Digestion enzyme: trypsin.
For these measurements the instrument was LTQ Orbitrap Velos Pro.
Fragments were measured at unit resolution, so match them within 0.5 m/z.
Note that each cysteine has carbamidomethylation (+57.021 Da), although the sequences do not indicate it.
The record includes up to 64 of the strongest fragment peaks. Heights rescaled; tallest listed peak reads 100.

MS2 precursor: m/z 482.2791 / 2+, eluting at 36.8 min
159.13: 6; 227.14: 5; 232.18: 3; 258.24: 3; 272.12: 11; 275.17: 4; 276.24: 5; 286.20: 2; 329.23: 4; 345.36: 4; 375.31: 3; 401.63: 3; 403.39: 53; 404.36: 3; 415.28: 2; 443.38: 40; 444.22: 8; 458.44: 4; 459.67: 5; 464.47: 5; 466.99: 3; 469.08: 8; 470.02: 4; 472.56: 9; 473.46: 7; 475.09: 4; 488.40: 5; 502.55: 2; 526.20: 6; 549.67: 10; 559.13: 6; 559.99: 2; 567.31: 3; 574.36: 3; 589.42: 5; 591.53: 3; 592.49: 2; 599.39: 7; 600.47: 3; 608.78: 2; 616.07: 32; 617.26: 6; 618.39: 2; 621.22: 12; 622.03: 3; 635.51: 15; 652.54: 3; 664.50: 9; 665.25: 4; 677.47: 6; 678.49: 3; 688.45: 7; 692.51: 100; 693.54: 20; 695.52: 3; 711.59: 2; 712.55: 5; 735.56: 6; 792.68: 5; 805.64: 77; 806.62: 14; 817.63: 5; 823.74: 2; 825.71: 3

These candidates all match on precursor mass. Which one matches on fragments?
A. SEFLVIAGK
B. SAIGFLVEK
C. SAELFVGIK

B
For the b and y ions, the match counts are 3 for A, 13 for B and 5 for C.

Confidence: confident
Fragment annotation: 692.51 [y6], 805.64 [y7], 403.39 [y7 2+], 693.54 [y6 isotope], 635.51 [y5], 806.62 [y7 isotope], 272.12 [b3], 688.45 [b7], 159.13 [b2], 589.42 [b6], 276.24 [y2], 817.63 [b8], 488.40 [y4], 329.23 [b4], 375.31 [y3], 258.24 [y2-H2O]